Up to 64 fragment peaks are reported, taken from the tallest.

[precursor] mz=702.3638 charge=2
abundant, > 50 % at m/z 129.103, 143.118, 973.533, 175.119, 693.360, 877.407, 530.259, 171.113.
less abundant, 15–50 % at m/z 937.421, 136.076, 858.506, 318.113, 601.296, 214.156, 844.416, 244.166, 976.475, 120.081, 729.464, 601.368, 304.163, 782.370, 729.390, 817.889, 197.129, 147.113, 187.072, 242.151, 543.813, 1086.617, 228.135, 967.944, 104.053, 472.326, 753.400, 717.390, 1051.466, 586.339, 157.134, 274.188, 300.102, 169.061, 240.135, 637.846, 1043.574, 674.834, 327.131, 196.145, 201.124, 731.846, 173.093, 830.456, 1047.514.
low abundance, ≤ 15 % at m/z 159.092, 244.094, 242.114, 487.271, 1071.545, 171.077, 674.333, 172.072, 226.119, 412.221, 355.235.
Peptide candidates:
- EGMIDEKEALLR (prob. 99%)
Mods: none; Error: +0.3 ppm; Explained intensity: 29%; Cleavages seen: 9 of 11; Observed mass: 1402.713 Da
Explained peaks: 175.119 y1 +R; 472.326 y4 +ALL; 601.368 y5 +E; 729.464 y6 +K; 858.506 y7 +E; 973.533 y8 +D; 487.271 y8++; 1086.617 y9 +I; 543.813 y9++; 637.846 y11++ +GM; 187.072 b2 +EG; 318.113 b3 +M; 169.061 b2-H2O; 300.102 b3-H2O; 693.360 prec-H2O++; 104.053 immonium M

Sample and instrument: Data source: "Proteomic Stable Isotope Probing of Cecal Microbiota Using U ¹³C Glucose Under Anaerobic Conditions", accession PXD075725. The sample: organism: mouse cecal microbiota; treatment: 100% U-13C glucose labelling; medium: deoxygenated M9 medium with 0.3 g/L sodium thioglycolate; setting: anaerobic incubation. Proteins were cut into peptides with trypsin. Which instrument and fragmentation? Orbitrap Fusion Lumos and HCD.